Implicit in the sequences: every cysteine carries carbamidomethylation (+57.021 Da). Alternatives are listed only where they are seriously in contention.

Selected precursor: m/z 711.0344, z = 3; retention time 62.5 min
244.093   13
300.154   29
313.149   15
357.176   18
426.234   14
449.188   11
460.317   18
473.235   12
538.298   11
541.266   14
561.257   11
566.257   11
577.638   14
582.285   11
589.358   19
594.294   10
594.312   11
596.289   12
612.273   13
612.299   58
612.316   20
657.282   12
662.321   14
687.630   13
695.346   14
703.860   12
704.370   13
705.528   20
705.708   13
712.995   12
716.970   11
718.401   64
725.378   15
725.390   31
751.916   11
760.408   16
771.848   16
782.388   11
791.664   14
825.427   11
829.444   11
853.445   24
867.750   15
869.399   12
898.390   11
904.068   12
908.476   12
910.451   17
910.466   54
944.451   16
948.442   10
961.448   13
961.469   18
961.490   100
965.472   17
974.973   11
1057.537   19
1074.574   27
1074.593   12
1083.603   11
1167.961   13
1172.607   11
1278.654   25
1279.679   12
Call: IADPSQIQGFLDQEESILK (prob. 0.99)
Modified residues: none
Calculated mass: 2130.0845 Da
Error: -1.5 ppm
Share of listed intensity explained: 52%
From protein: Thermosome subunit alpha (NEF87_004053, A0ABY6HW68)
Location: 256-274
Taxon: Candidatus Lokiarchaeum
Fragment matches: 244.093 [internal-DQ] | 300.154 [b3] | 357.176 [internal-LDQ] | 426.234 [internal-PSQI] | 460.317 [y4] | 589.358 [y5] | 594.294 [b6-18] | 612.299 [b6] | 695.346 [y12-17^2+] | 703.860 [y12^2+] | 718.401 [y6] | 725.378 [b7] | 760.408 [y13^2+] | 829.444 [y7-17] | 853.445 [b8] | 910.466 [b9] | 944.451 [y8-17] | 961.490 [y8] | 965.472 [y17-17^2+] | 1057.537 [b10] | 1074.574 [y9] | 1278.654 [y11]

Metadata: The analysed material came from Candidatus Lokiarchaeum ossiferum. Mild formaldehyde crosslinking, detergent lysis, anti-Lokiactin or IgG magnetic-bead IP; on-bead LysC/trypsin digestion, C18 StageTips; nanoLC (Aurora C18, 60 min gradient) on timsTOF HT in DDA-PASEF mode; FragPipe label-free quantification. The sample: material: formaldehyde-crosslinked cell lysate; treatment: IgG beads (control); extract: immunoprecipitation, on-bead digest. Cleaved with trypsin. Acquired on timsTOF HT.